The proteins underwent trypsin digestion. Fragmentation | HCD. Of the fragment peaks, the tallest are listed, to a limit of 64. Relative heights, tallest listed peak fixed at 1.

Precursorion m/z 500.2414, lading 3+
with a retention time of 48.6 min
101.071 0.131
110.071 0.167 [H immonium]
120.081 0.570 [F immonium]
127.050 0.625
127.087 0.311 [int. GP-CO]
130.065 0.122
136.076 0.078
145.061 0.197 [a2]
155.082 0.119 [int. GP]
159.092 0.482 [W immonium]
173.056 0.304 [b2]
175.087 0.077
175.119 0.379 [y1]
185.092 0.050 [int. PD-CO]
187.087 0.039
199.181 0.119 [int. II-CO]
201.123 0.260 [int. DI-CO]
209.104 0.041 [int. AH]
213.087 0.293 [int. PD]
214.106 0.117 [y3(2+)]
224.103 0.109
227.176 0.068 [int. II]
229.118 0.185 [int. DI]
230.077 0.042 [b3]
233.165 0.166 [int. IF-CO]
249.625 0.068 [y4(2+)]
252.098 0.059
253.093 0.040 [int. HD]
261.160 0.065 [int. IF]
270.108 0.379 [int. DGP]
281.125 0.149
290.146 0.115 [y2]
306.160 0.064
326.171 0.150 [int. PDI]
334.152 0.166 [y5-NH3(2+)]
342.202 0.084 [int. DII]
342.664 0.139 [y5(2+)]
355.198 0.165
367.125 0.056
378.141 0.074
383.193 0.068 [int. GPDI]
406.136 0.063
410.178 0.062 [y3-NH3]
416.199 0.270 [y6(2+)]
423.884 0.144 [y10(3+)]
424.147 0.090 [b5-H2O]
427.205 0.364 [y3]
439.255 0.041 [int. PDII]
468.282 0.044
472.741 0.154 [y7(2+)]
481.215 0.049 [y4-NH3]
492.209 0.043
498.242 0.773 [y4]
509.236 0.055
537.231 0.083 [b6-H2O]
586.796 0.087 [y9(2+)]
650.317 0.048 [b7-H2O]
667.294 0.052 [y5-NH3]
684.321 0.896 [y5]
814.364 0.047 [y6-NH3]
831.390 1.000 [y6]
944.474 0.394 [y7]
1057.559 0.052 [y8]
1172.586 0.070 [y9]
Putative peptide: GDGPDIIFWAHDR (confidence 0.99)
Mods: none | Chemical formula: C68H95N19O20 | Calculated mass: 1497.7001 Da | Precursor error: +1.5 ppm | Intensity explained: 83% | Bond coverage: 11 of 12 | Precursor neutral mass: 1497.702 Da | Cleavage: one end was not made by the enzyme